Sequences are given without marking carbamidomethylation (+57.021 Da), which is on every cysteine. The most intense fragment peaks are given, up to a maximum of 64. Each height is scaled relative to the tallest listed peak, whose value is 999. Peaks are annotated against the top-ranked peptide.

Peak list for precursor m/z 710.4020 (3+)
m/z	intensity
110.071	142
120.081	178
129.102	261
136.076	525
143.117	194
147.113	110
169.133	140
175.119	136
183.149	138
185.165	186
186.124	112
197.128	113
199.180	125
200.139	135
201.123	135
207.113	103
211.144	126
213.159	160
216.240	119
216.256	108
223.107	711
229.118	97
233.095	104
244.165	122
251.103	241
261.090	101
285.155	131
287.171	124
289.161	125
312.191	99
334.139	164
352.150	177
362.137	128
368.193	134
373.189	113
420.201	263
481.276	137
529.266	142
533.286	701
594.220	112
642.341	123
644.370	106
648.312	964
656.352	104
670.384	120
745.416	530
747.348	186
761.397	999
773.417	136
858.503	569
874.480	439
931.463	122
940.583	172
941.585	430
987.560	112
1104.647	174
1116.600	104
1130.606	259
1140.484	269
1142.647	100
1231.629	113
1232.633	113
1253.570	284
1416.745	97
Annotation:
m/z 147.113: y_1 +K
m/z 644.370: y_6
m/z 745.416: y_7 +T
m/z 858.503: y_8 +I
m/z 1142.647: y_11 +GNI
m/z 213.159: b_2 +VL
m/z 987.560: b_10
m/z 129.102: y_1-H2O
m/z 773.417: b_8-H2O
m/z 185.165: a_2
m/z 120.081: immonium F
Sequence: VLSFTGSVPVGNIITQQAGIK [high]
Mods: none; Chemical formula: C96H161N25O29; Calculated monoisotopic mass: 2128.1892 Da; Error: -2.4 ppm; Matched intensity: 18%; Bond coverage: 6 of 20; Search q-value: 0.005; Observed mass: 2128.184 Da; Residues the ladder does not order: V1-L2, S3-V10, G11-I13, Q16-I20
Looks chimeric with: SYTMEVGKDELILDLMNR, 3+, precursor 709.69. Ions: y_1 175.119, b_2 251.103, y_2 289.161, b_3 352.150, y_3 420.201, y_4 533.286, y_5 648.312, y_6 761.397, y_7 874.480, y_9 1116.600, b_10 1140.484, y_10 1231.629, b_11 1253.570, y_12 1416.745

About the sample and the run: Sample conditions: organism: microbial mat metagenome (Epsilon- and Gammaproteobacteria); material: filamentous microbial biofilm; setting: shallow-water marine gas vent, about 3 m depth; extract: total protein, Laemmli buffer and urea, in-gel trypsin digest; method: label-free nanoLC-MS/MS, C18, Q Exactive HF, data-dependent acquisition. The proteins had been digested by trypsin.